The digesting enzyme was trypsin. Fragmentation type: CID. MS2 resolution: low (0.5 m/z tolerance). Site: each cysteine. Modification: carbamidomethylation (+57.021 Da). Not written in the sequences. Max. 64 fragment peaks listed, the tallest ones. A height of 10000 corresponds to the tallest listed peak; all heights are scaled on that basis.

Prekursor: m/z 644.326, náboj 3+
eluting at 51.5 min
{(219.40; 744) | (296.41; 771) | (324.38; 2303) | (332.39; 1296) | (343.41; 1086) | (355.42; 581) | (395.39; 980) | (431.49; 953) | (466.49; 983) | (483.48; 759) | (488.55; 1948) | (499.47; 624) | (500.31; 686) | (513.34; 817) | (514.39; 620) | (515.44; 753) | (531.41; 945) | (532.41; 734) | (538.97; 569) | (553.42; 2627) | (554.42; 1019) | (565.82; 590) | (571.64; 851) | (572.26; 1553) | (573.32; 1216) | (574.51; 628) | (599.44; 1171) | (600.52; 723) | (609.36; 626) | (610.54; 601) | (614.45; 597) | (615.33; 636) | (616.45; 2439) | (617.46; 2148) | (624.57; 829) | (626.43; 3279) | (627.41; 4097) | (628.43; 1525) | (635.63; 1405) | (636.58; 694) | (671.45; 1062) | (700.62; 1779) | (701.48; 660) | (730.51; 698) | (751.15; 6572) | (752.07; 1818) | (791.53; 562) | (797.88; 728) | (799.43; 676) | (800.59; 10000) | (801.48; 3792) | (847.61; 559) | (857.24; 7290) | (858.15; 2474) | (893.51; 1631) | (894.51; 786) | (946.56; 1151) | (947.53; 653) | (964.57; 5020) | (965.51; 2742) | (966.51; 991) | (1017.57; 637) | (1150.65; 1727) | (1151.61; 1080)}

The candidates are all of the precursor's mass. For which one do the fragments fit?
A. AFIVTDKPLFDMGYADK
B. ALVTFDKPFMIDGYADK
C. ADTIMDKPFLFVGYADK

It is A, AFIVTDKPLFDMGYADK. Matched b and y ions stand at 12 for A, 5 for B and 4 for C.

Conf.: 0.99
Peak assignments: 800.59 -> y14^2+, 857.24 -> y15^2+, 751.15 -> y13^2+, 553.42 -> y5, 700.62 -> y12^2+, 332.39 -> b3, 946.56 -> y8, 554.42 -> y5 isotope, 431.49 -> b4, 624.57 -> b11^2+, 219.40 -> b2, 799.43 -> y7, 947.53 -> y8 isotope